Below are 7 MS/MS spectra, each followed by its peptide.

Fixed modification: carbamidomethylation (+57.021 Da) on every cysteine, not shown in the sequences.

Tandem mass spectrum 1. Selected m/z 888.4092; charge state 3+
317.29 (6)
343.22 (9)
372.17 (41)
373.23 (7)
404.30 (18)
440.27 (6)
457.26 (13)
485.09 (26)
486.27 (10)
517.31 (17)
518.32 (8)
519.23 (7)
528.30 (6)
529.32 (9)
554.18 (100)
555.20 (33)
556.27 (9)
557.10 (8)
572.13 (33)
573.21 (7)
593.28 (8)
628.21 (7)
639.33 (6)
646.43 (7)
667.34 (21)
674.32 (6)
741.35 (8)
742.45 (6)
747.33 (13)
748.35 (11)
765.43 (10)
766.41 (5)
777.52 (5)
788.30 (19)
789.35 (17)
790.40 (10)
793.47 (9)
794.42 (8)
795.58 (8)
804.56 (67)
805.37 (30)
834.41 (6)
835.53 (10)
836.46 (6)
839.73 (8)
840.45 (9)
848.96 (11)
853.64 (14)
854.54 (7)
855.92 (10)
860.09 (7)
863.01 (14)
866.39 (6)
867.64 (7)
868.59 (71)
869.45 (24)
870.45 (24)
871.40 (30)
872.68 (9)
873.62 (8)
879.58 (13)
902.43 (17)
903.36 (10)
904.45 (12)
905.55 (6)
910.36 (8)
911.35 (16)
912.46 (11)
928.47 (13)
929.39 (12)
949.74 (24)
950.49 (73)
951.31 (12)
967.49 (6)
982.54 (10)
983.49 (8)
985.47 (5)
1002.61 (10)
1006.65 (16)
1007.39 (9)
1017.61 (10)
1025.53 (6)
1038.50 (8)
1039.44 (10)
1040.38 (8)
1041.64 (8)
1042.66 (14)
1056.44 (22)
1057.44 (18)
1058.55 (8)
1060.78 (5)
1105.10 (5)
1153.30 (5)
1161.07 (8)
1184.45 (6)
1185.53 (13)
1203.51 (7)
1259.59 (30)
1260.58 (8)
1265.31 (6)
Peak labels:
343.22,y3 +PVK
457.26,y4 +N
902.43,y8
804.56,y14++
868.59,y16++ +GA
1006.65,y18++ +LY
317.29,b3 +TTN
765.43,b7
928.47,b8 +Y
985.47,b9 +G
1056.44,b10 +A
1161.07,b21++
440.27,y4-NH3
910.36,b8-H2O
911.35,b8-NH3
967.49,b9-H2O
1038.50,b10-H2O
1039.44,b10-NH3
766.41,b7 isotope
903.36,y8 isotope
912.46,b8-NH3 isotope
1040.38,b10-NH3 isotope
1057.44,b10 isotope
Interpretation: TTNTYALYGAPYECGVIDCGNPVK 99%
Calculated mass: 2662.2043 Da

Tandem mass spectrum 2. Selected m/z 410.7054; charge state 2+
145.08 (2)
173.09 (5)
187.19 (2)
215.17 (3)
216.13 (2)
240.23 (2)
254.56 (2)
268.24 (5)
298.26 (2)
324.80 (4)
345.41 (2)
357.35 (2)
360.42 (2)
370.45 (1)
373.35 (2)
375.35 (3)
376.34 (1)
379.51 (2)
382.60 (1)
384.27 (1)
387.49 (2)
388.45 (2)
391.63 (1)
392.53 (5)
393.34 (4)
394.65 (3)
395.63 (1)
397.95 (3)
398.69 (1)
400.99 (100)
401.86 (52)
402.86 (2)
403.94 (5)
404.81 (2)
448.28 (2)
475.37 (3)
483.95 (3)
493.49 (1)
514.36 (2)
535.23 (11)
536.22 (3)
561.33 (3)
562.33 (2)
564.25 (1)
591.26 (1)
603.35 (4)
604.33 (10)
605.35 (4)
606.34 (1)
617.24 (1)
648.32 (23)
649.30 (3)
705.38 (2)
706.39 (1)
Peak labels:
535.23,y5
648.32,y6 +L
324.80,y6++
375.35,y7++ +T
173.09,b2 +AT
536.22,y5 isotope
649.30,y6 isotope
Interpretation: ATLSEDGK 95%
Calculated mass: 819.3974 Da

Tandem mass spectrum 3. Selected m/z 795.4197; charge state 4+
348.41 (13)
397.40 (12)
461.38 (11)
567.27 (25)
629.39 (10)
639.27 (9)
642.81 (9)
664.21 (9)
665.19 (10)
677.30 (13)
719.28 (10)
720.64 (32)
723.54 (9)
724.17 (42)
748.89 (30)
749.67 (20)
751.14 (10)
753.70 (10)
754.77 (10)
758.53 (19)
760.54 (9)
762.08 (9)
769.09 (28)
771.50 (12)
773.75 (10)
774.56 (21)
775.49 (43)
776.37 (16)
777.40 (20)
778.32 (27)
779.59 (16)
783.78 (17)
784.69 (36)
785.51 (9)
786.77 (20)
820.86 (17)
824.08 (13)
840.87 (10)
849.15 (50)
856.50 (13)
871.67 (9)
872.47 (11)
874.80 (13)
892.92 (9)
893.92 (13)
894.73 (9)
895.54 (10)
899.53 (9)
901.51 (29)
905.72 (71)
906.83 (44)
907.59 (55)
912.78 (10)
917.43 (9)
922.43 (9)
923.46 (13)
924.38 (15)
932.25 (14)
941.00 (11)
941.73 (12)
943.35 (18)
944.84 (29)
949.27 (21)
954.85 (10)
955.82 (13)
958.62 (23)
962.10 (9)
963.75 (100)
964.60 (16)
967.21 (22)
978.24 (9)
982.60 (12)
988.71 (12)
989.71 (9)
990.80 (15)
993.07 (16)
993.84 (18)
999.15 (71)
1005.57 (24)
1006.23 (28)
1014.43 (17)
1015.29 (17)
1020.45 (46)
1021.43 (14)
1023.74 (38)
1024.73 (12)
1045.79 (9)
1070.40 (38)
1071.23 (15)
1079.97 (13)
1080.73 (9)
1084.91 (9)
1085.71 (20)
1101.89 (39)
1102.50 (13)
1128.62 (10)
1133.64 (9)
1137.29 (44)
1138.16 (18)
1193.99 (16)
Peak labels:
567.27,y5
1020.45,y9
1133.64,y10 +I
1045.79,y18++
999.15,y26+++
461.38,b4
901.51,b8
923.46,b16++
967.21,b17++ +S
1023.74,b18++ +I
1137.29,b20++ +IN
1021.43,y9 isotope
Interpretation: ALYLPETLSTEEQLKESIINLPETMTSK 99%
Calculated mass: 3177.6367 Da

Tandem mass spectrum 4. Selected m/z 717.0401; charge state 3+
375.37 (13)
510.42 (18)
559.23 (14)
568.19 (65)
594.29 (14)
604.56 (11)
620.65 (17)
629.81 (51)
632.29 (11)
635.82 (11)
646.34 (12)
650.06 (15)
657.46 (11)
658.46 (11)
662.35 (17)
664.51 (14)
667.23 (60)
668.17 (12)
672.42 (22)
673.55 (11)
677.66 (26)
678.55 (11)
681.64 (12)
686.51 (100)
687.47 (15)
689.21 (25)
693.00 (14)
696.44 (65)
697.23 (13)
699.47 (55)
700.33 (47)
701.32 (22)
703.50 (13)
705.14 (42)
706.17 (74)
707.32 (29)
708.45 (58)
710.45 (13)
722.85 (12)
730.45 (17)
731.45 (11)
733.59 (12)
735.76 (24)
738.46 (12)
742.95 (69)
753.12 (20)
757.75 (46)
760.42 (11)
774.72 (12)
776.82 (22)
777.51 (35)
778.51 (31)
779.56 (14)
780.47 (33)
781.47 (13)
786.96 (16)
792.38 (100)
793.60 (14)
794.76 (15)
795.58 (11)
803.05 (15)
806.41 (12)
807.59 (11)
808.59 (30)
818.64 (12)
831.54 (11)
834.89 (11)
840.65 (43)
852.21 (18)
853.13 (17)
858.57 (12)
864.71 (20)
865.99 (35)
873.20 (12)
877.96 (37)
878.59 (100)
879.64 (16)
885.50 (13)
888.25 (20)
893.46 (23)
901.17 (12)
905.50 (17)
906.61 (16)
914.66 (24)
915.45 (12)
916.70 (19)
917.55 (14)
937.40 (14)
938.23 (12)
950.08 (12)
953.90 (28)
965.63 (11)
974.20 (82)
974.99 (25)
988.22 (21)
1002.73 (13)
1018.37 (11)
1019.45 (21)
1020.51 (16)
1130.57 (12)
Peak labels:
375.37,y3 +VEK
559.23,y5 +IA
706.17,y6 +F
777.51,y7 +A
905.50,y8 +Q
1019.45,y9 +N
510.42,y9++
916.70,y16++
974.20,y17++ +D
1130.57,b10
888.25,b16++
707.32,y6 isotope
1020.51,y9 isotope
Interpretation: TTDEDIKDVLNQAFIAVEK 99%
Calculated mass: 2148.0950 Da

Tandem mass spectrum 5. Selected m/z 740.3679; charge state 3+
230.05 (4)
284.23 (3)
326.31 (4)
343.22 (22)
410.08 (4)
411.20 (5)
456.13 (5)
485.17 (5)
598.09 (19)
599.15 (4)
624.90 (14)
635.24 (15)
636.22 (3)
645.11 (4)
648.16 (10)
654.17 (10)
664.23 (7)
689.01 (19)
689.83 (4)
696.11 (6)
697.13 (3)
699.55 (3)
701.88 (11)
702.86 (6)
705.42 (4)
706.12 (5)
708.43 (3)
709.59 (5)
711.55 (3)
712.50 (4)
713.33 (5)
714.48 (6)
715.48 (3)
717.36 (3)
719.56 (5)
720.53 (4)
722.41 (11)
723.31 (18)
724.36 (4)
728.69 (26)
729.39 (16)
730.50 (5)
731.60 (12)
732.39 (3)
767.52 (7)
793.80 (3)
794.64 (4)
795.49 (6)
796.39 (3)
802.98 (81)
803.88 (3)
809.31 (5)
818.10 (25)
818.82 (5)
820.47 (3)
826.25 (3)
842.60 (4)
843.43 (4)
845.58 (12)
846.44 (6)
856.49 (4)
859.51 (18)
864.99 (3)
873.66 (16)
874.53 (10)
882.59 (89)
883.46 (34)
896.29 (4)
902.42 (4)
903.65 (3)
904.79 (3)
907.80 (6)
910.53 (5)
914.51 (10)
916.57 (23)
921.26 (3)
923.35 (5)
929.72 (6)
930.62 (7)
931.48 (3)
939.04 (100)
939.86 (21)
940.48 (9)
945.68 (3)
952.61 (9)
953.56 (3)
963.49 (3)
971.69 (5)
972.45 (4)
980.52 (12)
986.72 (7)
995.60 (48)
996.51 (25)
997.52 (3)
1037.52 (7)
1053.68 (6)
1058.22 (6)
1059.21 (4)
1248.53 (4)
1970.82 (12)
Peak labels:
645.11,y10++
767.52,y12++ +MN
818.10,y13++ +T
882.59,y14++ +E
939.04,y15++ +I
995.60,y16++ +L
230.05,b2 +ND
343.22,b3 +L
456.13,b4 +I
794.64,b13++
916.57,y7-NH3
873.66,y14-H2O++
914.51,b8-NH3
635.24,b11-H2O++ or b11-NH3++
Interpretation: NDLIETMNNLKDWMKPEK 99%
Calculated mass: 2218.0762 Da

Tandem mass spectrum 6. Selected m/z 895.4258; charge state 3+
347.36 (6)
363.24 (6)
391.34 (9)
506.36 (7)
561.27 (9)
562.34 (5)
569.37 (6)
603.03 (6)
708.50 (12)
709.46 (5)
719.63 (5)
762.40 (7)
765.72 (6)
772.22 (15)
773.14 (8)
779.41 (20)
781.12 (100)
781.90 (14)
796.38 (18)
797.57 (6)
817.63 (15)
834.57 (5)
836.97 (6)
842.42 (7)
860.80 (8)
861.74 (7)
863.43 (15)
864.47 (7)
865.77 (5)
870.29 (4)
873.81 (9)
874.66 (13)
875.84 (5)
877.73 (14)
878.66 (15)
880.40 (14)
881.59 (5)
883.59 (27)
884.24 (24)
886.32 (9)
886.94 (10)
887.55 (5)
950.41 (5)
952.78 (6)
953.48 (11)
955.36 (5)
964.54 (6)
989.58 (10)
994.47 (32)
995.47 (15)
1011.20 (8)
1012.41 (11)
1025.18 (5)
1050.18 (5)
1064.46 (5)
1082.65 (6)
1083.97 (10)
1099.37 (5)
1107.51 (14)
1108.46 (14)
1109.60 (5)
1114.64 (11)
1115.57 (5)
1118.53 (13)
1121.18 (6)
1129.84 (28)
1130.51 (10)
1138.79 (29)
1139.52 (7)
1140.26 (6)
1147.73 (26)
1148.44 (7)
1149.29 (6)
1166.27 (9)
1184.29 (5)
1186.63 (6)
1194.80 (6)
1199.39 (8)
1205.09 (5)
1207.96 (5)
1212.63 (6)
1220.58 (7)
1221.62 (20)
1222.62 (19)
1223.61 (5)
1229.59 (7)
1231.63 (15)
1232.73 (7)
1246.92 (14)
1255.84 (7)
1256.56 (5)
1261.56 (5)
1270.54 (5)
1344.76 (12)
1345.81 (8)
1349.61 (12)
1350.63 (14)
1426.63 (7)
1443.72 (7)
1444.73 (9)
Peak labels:
762.40,y6
863.43,y7 +T
964.54,y8 +T
1147.73,y20++
391.34,b4
1107.51,b10
1220.58,b11 +L
1349.61,b12 +E
817.63,b15++ +ING
1083.97,b20++
1199.39,b22++ +ET
569.37,b6-H2O
1444.73,b13-H2O
864.47,y7 isotope
Interpretation: YAGVPVDFEELEINGSTTDEETLR 90%
Calculated mass: 2683.2501 Da
From protein: Isocitrate dehydrogenase [NAD] subunit gamma, mitochondrial (CGI_10003475, K1QMF1)

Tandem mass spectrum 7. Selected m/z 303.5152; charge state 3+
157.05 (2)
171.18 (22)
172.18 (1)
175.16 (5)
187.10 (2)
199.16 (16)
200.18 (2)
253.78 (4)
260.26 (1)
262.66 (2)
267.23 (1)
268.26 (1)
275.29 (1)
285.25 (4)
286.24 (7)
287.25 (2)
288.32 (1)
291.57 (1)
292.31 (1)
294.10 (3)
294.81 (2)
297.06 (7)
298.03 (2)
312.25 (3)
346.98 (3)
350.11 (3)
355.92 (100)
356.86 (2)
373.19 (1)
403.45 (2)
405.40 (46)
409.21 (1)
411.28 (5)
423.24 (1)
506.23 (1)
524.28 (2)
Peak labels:
175.16,y1 +R
312.25,y2 +H
411.28,y3 +V
262.66,y4++ +L
355.92,y6++ +DA
405.40,y7++ +V
199.16,b2 +VV
171.18,a2
286.24,a3
Interpretation: VVDALVHR 99%
Calculated mass: 907.5240 Da

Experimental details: The sample under study is from Magallana gigas. The digesting enzyme was trypsin. MS2 resolution: low (0.5 m/z tolerance).